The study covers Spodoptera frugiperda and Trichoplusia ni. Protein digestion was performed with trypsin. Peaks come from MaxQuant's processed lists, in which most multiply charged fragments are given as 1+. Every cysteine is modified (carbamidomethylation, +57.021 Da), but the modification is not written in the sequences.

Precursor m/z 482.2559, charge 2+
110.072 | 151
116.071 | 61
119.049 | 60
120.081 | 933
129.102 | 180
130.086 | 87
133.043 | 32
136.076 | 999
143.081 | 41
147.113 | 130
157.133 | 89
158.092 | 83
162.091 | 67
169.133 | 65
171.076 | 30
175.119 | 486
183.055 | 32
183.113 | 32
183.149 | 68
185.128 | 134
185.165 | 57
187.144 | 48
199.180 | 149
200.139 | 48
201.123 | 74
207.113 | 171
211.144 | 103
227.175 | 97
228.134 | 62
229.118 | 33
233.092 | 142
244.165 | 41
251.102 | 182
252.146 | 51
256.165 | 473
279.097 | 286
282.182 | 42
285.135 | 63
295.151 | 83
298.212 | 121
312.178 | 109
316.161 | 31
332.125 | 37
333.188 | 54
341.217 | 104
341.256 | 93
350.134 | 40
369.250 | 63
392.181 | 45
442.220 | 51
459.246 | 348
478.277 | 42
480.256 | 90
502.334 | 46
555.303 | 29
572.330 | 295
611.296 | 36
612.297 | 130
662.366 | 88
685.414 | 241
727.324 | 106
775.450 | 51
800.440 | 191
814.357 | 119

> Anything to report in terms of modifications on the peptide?
Modifications to report: none.

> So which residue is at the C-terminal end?
R = arginine.

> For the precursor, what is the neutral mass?
962.497 Da. Working: subtract the proton mass 1.00728 from the m/z, then multiply by 2.

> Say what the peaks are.
y1 +R = 175.119; y2 +H = 312.178; y3 +F = 459.246; y4 +L = 572.330; y5 +L = 685.414; y6 +D = 800.440; b2 +YD = 279.097; b3 +L = 392.181; y1-NH3 = 158.092; y2-NH3 = 295.151; y3-NH3 = 442.220; y4-NH3 = 555.303; a2 = 251.102; int(LL-CO) = 199.180; int(DL-CO) = 201.123; int(LL) = 227.175; int(DL) = 229.118; int(FH) = 285.135; imm. H = 110.072; imm. F = 120.081; imm. Y = 136.076

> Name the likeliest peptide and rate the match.
YDLLFHR (high)

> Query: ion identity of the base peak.
The ion at m/z 136.076 is imm. Y, corresponding to the immonium ion of tyrosine.

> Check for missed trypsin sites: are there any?
None present.

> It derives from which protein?
SFRICE_017517 (SFRICE_017517, A0A2H1X1Y9, Spodoptera frugiperda), residues 202 to 208; it is shared, with other genes numbering 1.